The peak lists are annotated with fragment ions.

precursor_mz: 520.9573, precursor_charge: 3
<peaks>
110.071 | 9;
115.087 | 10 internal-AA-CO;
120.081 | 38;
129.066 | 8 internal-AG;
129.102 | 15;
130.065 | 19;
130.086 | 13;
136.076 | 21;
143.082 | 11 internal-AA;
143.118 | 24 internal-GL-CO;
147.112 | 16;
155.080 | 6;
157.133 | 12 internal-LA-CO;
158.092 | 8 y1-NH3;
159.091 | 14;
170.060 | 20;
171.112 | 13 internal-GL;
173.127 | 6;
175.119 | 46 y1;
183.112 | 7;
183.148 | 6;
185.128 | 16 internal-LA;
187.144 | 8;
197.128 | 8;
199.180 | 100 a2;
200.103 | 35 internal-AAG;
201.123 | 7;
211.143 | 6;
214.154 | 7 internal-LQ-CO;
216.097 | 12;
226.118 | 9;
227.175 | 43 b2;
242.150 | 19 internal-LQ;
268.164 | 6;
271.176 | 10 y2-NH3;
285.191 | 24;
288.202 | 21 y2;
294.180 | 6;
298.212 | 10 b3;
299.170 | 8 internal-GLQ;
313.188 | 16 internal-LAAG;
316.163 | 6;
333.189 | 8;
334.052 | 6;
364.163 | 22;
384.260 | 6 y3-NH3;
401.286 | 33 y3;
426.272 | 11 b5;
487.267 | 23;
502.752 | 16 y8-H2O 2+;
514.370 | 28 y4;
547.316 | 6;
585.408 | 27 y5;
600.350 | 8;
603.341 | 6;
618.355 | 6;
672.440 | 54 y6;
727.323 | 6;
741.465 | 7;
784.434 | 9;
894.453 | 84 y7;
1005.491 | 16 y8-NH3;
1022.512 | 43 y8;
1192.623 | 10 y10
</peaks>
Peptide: LLAAGLQC(+119.00)SALLLR (0.90)
Molecular formula: C67H121N19O19S2
Mass error: -1.7 ppm
Bonds covered: 12 of 13
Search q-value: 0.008
Species: Mus musculus

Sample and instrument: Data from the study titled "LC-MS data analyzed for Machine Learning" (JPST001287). The origin of the sample is Mus musculus. The protease used was trypsin. MS/MS acquired on Q Exactive.